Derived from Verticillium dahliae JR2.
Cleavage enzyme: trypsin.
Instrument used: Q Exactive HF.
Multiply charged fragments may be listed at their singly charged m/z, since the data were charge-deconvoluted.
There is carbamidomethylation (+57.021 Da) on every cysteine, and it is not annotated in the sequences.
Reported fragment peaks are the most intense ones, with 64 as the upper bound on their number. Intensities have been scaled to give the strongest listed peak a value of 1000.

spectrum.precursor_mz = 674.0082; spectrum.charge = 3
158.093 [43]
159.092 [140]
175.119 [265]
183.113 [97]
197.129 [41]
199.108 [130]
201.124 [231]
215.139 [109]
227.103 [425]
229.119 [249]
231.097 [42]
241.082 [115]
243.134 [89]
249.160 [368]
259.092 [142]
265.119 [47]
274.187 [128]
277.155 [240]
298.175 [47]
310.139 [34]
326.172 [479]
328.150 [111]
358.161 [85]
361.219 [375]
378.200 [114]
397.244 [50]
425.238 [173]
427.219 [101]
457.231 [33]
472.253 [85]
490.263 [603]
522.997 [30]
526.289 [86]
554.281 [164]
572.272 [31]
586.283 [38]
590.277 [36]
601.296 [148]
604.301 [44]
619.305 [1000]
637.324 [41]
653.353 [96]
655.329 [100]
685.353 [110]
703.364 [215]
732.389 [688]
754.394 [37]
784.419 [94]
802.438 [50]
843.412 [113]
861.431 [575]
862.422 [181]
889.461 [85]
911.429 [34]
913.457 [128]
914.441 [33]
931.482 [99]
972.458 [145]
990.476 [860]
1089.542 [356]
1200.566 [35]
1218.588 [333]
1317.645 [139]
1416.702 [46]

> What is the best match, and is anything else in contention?
IYTPEVVEVEELEESVR (prob. 0.99)

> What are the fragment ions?
y1-17: 158.09
y1: 175.12
int(TP): 199.11
int(EV-28): 201.12
int(EL-28): 215.14
int(PE): 227.10
int(EV): 229.12
int(EE-28): 231.10
int(EE-18): 241.08
int(EL): 243.13
a2: 249.16
int(EE): 259.09
int(YT): 265.12
y2: 274.19
b2: 277.16
int(TPE-18): 310.14
int(PEV): 326.17
int(TPE): 328.15
int(EVE): 358.16
y3: 361.22
b3: 378.20
int(PEVV): 425.24
int(TPEV): 427.22
int(EVVE): 457.23
y4-18: 472.25
y4: 490.26
int(PEVVE): 554.28
b5-18: 586.28
y5-18: 601.30
b5: 604.30
y5: 619.31
int(PEVVEV): 653.35
b6-18: 685.35
b6: 703.36
y6: 732.39
b7-18: 784.42
b7: 802.44
y7-18: 843.41
y7: 861.43
b8-18: 913.46
b8: 931.48
y8-18: 972.46
y8: 990.48
y9: 1089.54
y10-18: 1200.57
y10: 1218.59
y11: 1317.65
y12: 1416.70